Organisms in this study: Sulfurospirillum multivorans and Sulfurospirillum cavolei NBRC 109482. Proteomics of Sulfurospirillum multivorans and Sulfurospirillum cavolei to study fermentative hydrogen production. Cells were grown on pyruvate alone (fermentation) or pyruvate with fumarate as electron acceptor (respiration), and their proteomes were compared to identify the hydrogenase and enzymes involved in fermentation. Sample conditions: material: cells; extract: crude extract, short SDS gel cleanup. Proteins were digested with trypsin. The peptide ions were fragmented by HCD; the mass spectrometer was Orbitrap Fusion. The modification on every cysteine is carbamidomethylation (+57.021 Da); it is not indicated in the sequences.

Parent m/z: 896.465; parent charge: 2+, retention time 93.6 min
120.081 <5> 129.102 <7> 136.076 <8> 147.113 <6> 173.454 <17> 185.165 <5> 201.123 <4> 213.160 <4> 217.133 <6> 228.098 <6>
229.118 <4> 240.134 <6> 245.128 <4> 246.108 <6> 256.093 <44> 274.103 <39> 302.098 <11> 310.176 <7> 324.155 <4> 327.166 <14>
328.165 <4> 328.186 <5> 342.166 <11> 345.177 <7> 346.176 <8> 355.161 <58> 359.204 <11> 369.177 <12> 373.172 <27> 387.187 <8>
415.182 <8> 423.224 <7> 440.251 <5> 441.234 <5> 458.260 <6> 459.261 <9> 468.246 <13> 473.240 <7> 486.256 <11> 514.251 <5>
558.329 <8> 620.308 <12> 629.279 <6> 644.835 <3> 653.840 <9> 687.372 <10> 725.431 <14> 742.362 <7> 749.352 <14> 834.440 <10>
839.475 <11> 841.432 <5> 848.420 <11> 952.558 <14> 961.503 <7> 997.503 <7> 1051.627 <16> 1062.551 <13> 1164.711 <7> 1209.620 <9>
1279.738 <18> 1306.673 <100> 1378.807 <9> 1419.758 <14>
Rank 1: DGTVLPFTLVEFYYK
Confidence: 99%
Mods: none
Matched intensity: 66%
Bonds covered: 12 of 14
Fragment annotation:
  120.081 immonium F
  129.102 y1-H2O
  136.076 immonium Y
  147.113 y1
  185.165 internal-VL-CO
  201.123 internal-TV
  213.160 internal-VL
  217.133 internal-PF-CO
  229.118 internal-VE
  245.128 internal-PF
  246.108 a3
  256.093 b3-H2O
  274.103 b3
  310.176 y2
  328.165 internal-PFT-H2O
  345.177 a4
  346.176 internal-PFT
  355.161 b4-H2O
  373.172 b4
  458.260 a5
  459.261 internal-LPFT
  468.246 b5-H2O
  473.240 y3
  486.256 b5
  558.329 internal-PFTLV
  620.308 y4
  644.835 y10-H2O²⁺
  653.840 y10²⁺
  687.372 internal-PFTLVE
  749.352 y5
  848.420 y6
  961.503 y7
  1062.551 y8
  1209.620 y9
  1306.673 y10
  1419.758 y11